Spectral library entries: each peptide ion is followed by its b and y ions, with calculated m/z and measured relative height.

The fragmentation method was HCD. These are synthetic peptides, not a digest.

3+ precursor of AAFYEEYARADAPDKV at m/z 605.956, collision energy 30
118.086 (2.0) y1 | 143.081 (38.0) b2 | 246.181 (27.0) y2 | 290.150 (33.0) b3 | 361.208 (4.0) y3 | 436.235 (2.0) y8^2 | 453.213 (2.0) b4 | 458.261 (25.0) y4 |
471.754 (6.0) y9^2 | 529.298 (31.0) y5 | 553.285 (15.0) y10^2 | 582.256 (1.0) b5 | 617.807 (30.0) y11^2 | 644.325 (2.0) y6 | 682.328 (98.0) y12^2 | 763.860 (100.0) y13^2 |
837.394 (56.0) y14^2 | 872.912 (8.0) y15^2 | 942.500 (2.0) y9 | 1105.564 (3.0) y10 | 1234.606 (3.0) y11 | 1287.564 (1.0) b11 | 1363.649 (2.0) y12

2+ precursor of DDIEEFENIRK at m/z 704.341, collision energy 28
147.113 (9.0) y1 | 231.061 (39.0) b2 | 303.214 (25.0) y2 | 344.145 (60.0) b3 | 403.730 (6.0) y6^2 | 416.298 (11.0) y3 | 468.251 (14.0) y7^2 | 473.188 (36.0) b4 |
530.341 (40.0) y4 | 532.772 (52.0) y8^2 | 589.314 (88.0) y9^2 | 602.230 (22.0) b5 | 646.828 (29.0) y10^2 | 659.383 (55.0) y5 | 749.299 (6.0) b6 | 806.452 (99.0) y6 |
878.341 (4.0) b7 | 935.495 (99.0) y7 | 992.384 (1.0) b8 | 1064.537 (100.0) y8 | 1105.468 (2.0) b9 | 1177.621 (8.0) y9 | 1261.570 (6.0) b10

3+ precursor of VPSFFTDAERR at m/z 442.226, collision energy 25
166.114 (1.7) y2^2 | 175.119 (1.7) y1 | 197.128 (6.8) b2 | 266.154 (11.9) y4^2 | 331.220 (3.4) y2 | 374.191 (3.4) y6^2 | 447.725 (11.9) y7^2 | 521.259 (22.0) y8^2 |
531.300 (1.7) y4 | 564.775 (91.6) y9^2 | 613.302 (100.0) y10^2

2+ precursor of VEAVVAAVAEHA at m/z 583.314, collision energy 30
227.114 (36.0) y2 | 229.118 (75.0) b2 | 300.155 (100.0) b3 | 356.156 (11.0) y3 | 384.206 (2.0) y8^2 | 399.224 (40.0) b4 | 427.194 (25.0) y4 | 498.292 (6.0) b5 |
526.262 (18.0) y5 | 569.329 (3.0) b6 | 597.299 (33.0) y6 | 640.366 (6.0) b7 | 668.336 (62.0) y7 | 767.405 (73.0) y8 | 866.473 (22.0) y9 | 937.510 (45.0) y10 |
1066.553 (6.0) y11

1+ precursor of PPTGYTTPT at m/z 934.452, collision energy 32
195.113 (11.0) b2 | 217.118 (27.0) y2 | 296.160 (37.0) b3 | 318.166 (14.0) y3 | 353.182 (32.0) b4 | 516.245 (73.0) b5 | 617.293 (59.0) b6 | 718.341 (100.0) b7 |
815.393 (5.0) b8 | 837.399 (21.0) y8

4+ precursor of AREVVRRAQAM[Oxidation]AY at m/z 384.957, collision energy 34
182.081 (28.0) y1 | 228.146 (2.0) b2 | 253.118 (2.0) y2 | 289.847 (1.0) b7^3 | 313.526 (2.0) b8^3 | 356.217 (51.0) b6^2 | 357.188 (3.0) b3 | 379.892 (96.0) b10^3 |
428.903 (100.0) b11^3 | 434.267 (2.0) b7^2 | 452.582 (4.0) b12^3 | 456.257 (3.0) b4 | 469.786 (8.0) b8^2 | 533.815 (7.0) b9^2 | 555.325 (9.0) b5 | 569.334 (12.0) b10^2 |
642.851 (9.0) b11^2

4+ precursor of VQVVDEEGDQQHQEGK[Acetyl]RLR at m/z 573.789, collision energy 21
228.134 (37.0) b2 | 327.203 (10.0) b3 | 426.271 (2.0) b4 | 498.590 (2.0) y12^3 | 533.299 (1.0) y8^2 | 541.605 (2.0) y13^3 | 584.619 (3.0) y14^3 | 622.961 (19.0) y15^3 |
655.984 (46.0) y16^3 | 661.358 (2.0) y10^2 | 689.007 (100.0) y17^3 | 731.693 (4.0) y18^3 | 747.382 (5.0) y12^2 | 811.903 (3.0) y13^2 | 876.425 (3.0) y14^2 | 933.938 (13.0) y15^2 |
983.472 (1.0) y16^2

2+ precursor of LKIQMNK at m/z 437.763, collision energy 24
147.113 (7.0) y1 | 242.186 (29.0) b2 | 261.156 (8.0) y2 | 355.270 (8.0) b3 | 381.221 (48.0) y6^2 | 392.196 (14.0) y3 | 483.329 (2.0) b4 | 520.255 (17.0) y4 |
614.369 (2.0) b5 | 633.339 (100.0) y5 | 728.412 (2.0) b6 | 761.434 (11.0) y6

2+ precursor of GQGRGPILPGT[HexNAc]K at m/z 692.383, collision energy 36
147.113 (15.0) y1 | 399.210 (7.0) b4 | 438.756 (4.0) b9^2 | 456.231 (2.0) b5 | 666.368 (25.0) b7 | 779.452 (100.0) b8 | 933.526 (11.0) b10

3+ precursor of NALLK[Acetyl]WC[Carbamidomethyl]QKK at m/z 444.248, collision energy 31
147.113 (25.0) y1 | 186.087 (16.0) b2 | 275.208 (10.0) y2 | 282.152 (5.0) y4^2 | 299.171 (6.0) b3 | 375.192 (11.0) y5^2 | 403.266 (7.0) y3 | 460.245 (72.0) y6^2 |
516.787 (100.0) y7^2 | 563.297 (27.0) y4 | 573.329 (27.0) y8^2 | 608.847 (10.0) y9^2 | 749.376 (67.0) y5 | 919.482 (31.0) y6 | 1032.566 (11.0) y7

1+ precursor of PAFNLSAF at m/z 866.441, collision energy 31
169.097 (38.0) b2 | 316.166 (35.0) b3 | 430.208 (100.0) b4 | 543.293 (39.0) b5 | 630.325 (6.0) b6 | 701.362 (7.0) b7